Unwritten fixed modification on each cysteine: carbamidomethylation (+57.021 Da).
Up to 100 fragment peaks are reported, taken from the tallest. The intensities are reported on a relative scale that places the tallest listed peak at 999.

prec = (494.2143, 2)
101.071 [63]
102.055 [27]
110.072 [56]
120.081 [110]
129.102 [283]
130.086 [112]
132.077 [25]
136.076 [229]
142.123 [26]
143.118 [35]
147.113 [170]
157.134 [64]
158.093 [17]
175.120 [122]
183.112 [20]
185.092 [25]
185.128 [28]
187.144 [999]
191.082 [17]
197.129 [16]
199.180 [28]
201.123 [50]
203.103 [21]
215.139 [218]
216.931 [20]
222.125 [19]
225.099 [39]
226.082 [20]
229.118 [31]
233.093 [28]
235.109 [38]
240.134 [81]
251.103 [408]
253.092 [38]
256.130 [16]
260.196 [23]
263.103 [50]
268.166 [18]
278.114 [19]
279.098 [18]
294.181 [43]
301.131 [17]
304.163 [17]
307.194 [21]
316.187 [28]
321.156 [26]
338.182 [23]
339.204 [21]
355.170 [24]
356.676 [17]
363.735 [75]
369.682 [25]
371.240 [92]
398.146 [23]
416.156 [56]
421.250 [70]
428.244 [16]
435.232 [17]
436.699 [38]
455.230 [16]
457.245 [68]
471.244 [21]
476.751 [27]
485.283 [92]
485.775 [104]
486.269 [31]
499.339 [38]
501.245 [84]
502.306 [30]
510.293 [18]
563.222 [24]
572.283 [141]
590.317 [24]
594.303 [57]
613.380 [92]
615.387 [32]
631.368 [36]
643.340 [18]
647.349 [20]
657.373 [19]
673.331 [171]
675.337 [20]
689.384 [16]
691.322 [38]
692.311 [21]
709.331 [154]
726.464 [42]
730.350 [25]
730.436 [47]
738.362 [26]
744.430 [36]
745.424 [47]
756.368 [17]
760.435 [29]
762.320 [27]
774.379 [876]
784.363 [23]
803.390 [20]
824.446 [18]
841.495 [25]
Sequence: DYN(deam)HYFK, probability 0.95
PTMs: deamidation on N3
Formula: C47H58N10O14
Calculated mass: 986.4134 Da
Precursor mass error: +0.7 ppm
Backbone bonds with an ion: 6 of 6
Observed mass: 986.414 Da
Residues whose order the peaks leave open: none
Annotation: 251.103 (a2), 129.102 (y1-18), 136.076 (imm Y), 147.113 (y1), 709.331 (y5), 130.086 (y1-17), 120.081 (imm F), 457.245 (y3), 594.303 (y4), 416.156 (internal-YN(deam)H), 110.072 (imm H), 294.181 (y2), 436.699 (y6^2+), 355.170 (y5^2+), 563.222 (internal-N(deam)HYF), 692.311 (y5-17), 279.098 (b2)

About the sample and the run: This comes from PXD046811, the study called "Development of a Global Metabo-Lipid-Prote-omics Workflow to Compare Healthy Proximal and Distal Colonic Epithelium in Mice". Sample from Mus musculus. Proximal and distal colonic epithelium of healthy wild-type mice were compared using a combined metabolomics, lipidomics and proteomics workflow. Each colon region was sampled from four mice in three biopsies each. The proteomics data are label-free. Conditions of this sample: genotype: wild type; health: healthy. Proteins were proteolysed with trypsin. These are HCD spectra acquired on Q Exactive HF-X.